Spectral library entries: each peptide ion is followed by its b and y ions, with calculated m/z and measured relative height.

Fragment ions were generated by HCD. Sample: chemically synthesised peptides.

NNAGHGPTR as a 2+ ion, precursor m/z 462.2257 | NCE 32
175.119	45	y1
229.093	57	b2
276.167	4	y2
284.154	43	y5^2
300.130	20	b3
312.664	20	y6^2
348.183	36	y7^2
373.219	19	y3
405.204	20	y8^2
430.241	100	y4
494.211	4	b5
567.300	40	y5
624.321	88	y6
695.358	73	y7
809.401	12	y8

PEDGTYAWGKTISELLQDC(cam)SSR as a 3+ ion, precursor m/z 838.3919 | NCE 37
175.119	45	y1
227.103	60	b2
262.151	9	y2
342.130	52	b3
349.183	11	y3
399.151	11	b4
500.199	17	b5
509.214	100	y4
624.241	54	y5
663.262	10	b6
734.299	22	b7
752.299	78	y6
865.383	83	y7
920.378	8	b8
978.467	58	y8
1107.510	28	y9
1194.542	98	y10
1307.626	28	y11
1408.674	43	y12
1536.769	7	y13
1593.790	21	y14

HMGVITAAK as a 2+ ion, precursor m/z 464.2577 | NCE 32
147.113	62	y1
218.150	48	y2
269.107	100	b2
289.187	29	y3
320.168	7	b6^2
326.128	10	b3
355.686	1	b7^2
390.235	37	y4
425.197	34	b4
503.319	15	y5
538.281	23	b5
602.387	5	y6
639.328	17	b6
659.409	89	y7
710.365	26	b7
781.403	11	b8
790.449	64	y8

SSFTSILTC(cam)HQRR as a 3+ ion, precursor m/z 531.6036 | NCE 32
175.071	11	b2
175.119	11	y1
378.688	2	y5^2
429.212	6	y6^2
485.754	18	y7^2
542.296	17	y8^2
585.812	73	y9^2
636.336	100	y10^2
709.870	71	y11^2
753.386	13	y12^2

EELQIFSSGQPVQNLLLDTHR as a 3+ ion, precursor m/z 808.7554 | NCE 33
175.119	19	y1
207.116	5	y3^2
259.092	83	b2
312.178	14	y2
372.177	31	b3
377.714	2	y6^2
413.226	53	y3
491.277	2	y8^2
500.235	36	b4
528.253	47	y4
555.307	7	y9^2
604.841	3	y10^2
613.319	17	b5
641.337	56	y5
653.367	79	y11^2
717.397	5	y12^2
745.907	7	y13^2
754.421	59	y6
760.388	6	b6
789.423	10	y14^2
832.939	17	y15^2
847.420	4	b7
867.505	22	y7
906.474	30	y16^2
963.016	14	y17^2
981.548	40	y8
1027.045	3	y18^2
1083.587	2	y19^2
1109.606	39	y9
1119.532	3	b10
1208.675	10	y10
1305.727	100	y11
1433.786	3	y12
1490.807	4	y13
1664.871	2	y15

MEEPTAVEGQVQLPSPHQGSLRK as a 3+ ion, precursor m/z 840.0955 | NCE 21
261.090	36	b2
390.133	35	b3
553.807	11	y10^2
610.349	5	y11^2
659.271	8	b6
674.378	4	y12^2
723.912	3	y13^2
758.339	10	b7
816.452	18	y15^2
880.974	49	y16^2
930.508	31	y17^2
966.026	9	y18^2
1016.550	10	y19^2
1065.077	100	y20^2
1106.607	4	y10
1129.598	27	y21^2
1194.119	8	y22^2

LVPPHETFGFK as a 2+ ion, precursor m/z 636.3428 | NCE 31
147.113	6	y1
213.160	4	b2
294.181	2	y2
310.213	1	b3
351.203	2	y3
407.265	1	b4
433.214	26	y7^2
481.740	32	y8^2
498.271	1	y4
530.267	100	y9^2
579.801	1	y10^2
599.319	3	y5
728.361	6	y6
865.420	9	y7
962.473	12	y8
1059.526	13	y9

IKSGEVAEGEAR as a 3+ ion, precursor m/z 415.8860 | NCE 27
175.119	12	y1
188.103	1	y3^2
216.614	2	y4^2
242.186	6	b2
246.156	34	y2
258.145	2	b5^2
281.135	1	y5^2
307.679	4	b6^2
316.654	5	y6^2
343.198	2	b7^2
366.188	1	y7^2
375.199	8	y3
386.240	1	b4
407.719	1	b8^2
432.220	100	y4
459.220	1	y9^2
515.282	20	b5
561.263	89	y5
566.783	11	y11^2
614.351	29	b6
632.300	41	y6
685.388	15	b7
731.368	3	y7
814.430	1	b8
917.432	1	y9
1004.464	1	y10

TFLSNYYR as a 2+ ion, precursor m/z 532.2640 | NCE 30
175.119	5	y1
249.123	47	b2
338.182	4	y2
362.207	3	b3
408.206	2	y6^2
449.239	1	b4
481.740	1	y7^2
501.246	7	y3
615.289	13	y4
702.321	71	y5
815.405	100	y6
962.473	4	y7

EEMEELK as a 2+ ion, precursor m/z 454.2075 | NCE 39
147.113	96	y1
259.092	62	b2
260.197	100	y2
325.165	1	y5^2
389.239	21	y3
390.133	62	b3
518.282	41	y4
519.176	1	b4
649.323	27	y5
778.365	2	y6

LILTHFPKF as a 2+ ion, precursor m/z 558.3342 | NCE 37
166.086	100	y1
227.175	23	b2
294.181	19	y2
338.184	7	y5^2
391.234	23	y3
538.302	11	y4
675.361	8	y5
889.493	17	y7

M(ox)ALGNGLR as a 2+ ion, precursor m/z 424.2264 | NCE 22
175.119	5	y1
219.080	44	b2
288.203	1	y2
315.190	5	y6^2
332.164	37	b3
345.224	8	y3
389.185	2	b4
459.267	9	y4
503.228	1	b5
516.289	100	y5
560.250	1	b6
629.373	81	y6
673.334	1	b7
700.410	18	y7